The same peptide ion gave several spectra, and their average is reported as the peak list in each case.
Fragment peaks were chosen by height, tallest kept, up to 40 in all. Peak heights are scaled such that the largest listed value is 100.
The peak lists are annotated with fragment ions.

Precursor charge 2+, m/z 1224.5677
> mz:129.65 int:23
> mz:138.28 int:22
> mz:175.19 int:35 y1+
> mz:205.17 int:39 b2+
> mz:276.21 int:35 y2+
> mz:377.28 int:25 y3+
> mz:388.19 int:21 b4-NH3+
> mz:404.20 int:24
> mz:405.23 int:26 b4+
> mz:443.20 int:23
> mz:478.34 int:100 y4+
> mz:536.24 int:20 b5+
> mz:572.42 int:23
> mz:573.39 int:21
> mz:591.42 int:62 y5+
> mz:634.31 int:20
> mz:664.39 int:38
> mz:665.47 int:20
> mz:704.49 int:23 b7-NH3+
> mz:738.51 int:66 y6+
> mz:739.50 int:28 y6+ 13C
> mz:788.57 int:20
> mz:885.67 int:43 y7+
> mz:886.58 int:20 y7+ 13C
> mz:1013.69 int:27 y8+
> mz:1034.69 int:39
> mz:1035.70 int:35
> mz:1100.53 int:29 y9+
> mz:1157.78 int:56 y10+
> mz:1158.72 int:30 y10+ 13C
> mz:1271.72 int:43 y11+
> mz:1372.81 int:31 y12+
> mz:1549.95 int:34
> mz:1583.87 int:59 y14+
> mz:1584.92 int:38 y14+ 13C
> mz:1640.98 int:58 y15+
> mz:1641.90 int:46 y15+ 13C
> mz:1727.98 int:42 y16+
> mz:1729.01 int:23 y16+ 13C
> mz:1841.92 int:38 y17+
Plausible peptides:
* GM(ox)LSMANSGPNTNGSQFFITTTR (0.98)
Chemical formula: C102H162N30O36S2
Calculated monoisotopic mass: 2447.1209 Da
Share of listed intensity explained: 76%
Bond coverage: 19 of 22
Residues the ladder does not order: G1-M2, L3-S4, P10-N11

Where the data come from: The biological source of the sample is Zea mays. Ion dissociation was performed by HCD. Expect fragment mass errors of up to 0.5 m/z.